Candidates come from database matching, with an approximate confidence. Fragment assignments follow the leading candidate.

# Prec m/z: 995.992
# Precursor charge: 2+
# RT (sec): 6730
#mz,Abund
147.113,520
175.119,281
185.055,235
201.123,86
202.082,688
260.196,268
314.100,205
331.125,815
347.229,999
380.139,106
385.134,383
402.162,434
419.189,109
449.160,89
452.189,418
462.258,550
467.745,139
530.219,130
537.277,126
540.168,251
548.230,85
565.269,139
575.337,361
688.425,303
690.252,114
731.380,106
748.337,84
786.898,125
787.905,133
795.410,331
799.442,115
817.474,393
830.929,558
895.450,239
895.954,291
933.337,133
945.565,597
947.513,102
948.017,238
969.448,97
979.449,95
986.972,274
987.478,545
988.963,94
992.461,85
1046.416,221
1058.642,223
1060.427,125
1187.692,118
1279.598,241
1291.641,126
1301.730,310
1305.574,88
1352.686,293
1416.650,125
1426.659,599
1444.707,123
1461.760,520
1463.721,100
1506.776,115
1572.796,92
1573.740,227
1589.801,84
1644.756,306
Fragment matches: y3 = 347.229; b3 = 331.125; b2 = 202.082; y8 = 945.565; y14++ = 830.929; y4 = 462.258; precursor-NH3++ = 987.478; y1 = 147.113; y12 = 1461.760; b4 = 402.162; y7 = 817.474; b4-NH3 = 385.134; y5 = 575.337; y13++ = 795.410; y11 = 1301.730; b14 = 1644.756; y6 = 688.425; y15++ iso1 = 895.954; precursor-H2O++ = 986.972; y2 = 260.196; y15++ = 895.450; b2-NH3 = 185.055; y9 = 1058.642; b9 = 1046.416; b3-NH3 = 314.100; b8 = 933.337; b5 = 530.219; y13-NH3++ = 786.898; b12 = 1416.650; y10 = 1187.692; y7-H2O = 799.442; b6 = 690.252; y12++ = 731.380; y13-NH3 = 1572.796; int(SL) = 201.123; y13 = 1589.801
Assignment: SNEAQC(cam)NEIKELLDSLK
Confidence: 99%
Other possibilities: none close
PTMs: carbamidomethylation on C6 | Elemental formula: C82H139N23O32S | Calculated monoisotopic mass: 1989.9677 Da | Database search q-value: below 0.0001 | Observed mass: 1989.969 Da

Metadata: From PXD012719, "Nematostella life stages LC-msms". Biological source: Nematostella vectensis. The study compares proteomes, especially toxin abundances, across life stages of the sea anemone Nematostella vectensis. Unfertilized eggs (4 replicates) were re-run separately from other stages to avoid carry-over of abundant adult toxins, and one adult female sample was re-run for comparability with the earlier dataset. The proteins had been digested by trypsin. Data were collected with HCD fragmentation on Q Exactive.